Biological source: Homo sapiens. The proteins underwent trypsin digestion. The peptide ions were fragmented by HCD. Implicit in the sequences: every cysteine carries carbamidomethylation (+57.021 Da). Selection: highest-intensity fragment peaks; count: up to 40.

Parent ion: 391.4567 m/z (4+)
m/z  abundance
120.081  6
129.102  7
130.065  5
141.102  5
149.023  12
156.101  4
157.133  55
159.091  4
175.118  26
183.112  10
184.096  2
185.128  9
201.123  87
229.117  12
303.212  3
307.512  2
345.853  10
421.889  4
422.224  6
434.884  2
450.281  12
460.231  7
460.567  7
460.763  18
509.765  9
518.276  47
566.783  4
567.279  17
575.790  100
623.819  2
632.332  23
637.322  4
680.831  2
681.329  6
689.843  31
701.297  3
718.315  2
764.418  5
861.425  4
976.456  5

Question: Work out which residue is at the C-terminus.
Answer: R = arginine.

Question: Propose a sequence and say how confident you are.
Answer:
#1 ALDLDDRWQFKR - 99%

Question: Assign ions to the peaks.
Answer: {"120.081": "Imm-F", "157.133": "a2", "159.091": "Imm-W", "175.118": "y1", "185.128": "b2", "201.123": "internal-LD-CO", "229.117": "internal-LD", "303.212": "y2", "307.512": "y6^3+", "345.853": "y7^3+", "421.889": "y9^3+", "422.224": "y9^3+ 13C", "450.281": "y3", "460.231": "y10^3+", "460.567": "y10^3+ 13C", "460.763": "y6^2+", "509.765": "y7-NH3^2+", "518.276": "y7^2+", "566.783": "y8-H2O^2+", "567.279": "y8-NH3^2+", "575.790": "y8^2+", "623.819": "y9-NH3^2+", "632.332": "y9^2+", "681.329": "y10-NH3^2+", "689.843": "y10^2+", "764.418": "y5"}

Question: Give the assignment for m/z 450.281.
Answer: The signal at m/z 450.281 is annotated y3: the last 3 residues (FKR), charge 1+.

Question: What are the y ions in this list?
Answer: y1, y2, y3, y5, y6, y7, y8, y9 and y10.

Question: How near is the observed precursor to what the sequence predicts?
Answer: m/z (calc) = 391.4573; error = -1.6 ppm.

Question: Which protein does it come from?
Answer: BRCA1-A complex subunit Abraxas 1 (ABRAXAS1, Q6UWZ7), residues 348 to 359.